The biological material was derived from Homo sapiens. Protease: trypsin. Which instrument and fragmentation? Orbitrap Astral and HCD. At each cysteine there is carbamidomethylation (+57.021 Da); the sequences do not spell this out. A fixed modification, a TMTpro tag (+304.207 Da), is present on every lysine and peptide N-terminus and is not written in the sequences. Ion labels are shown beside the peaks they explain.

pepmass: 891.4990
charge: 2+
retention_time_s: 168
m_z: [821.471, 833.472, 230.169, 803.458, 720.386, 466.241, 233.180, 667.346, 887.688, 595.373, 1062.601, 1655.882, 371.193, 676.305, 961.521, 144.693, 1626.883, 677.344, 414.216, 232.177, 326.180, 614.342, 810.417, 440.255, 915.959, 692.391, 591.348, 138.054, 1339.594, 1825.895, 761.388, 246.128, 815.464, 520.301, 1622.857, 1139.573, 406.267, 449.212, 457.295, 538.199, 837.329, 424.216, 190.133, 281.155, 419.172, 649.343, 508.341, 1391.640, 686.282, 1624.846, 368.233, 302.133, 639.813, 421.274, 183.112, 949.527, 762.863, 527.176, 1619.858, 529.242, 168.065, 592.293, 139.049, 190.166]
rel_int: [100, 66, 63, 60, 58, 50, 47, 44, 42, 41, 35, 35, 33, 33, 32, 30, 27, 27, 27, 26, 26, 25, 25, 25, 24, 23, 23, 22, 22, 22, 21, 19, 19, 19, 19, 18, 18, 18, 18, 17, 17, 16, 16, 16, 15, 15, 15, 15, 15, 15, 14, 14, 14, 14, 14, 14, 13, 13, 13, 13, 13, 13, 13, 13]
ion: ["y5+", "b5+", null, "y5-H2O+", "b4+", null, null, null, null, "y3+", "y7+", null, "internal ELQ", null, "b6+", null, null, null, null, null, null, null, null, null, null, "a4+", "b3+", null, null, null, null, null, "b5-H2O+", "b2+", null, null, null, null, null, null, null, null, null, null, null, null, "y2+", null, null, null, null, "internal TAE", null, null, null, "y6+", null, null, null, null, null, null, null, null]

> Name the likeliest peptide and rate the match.
NTAELQPESGK [0.98]

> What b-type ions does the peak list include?
b2, b3, b4, b5 and b6.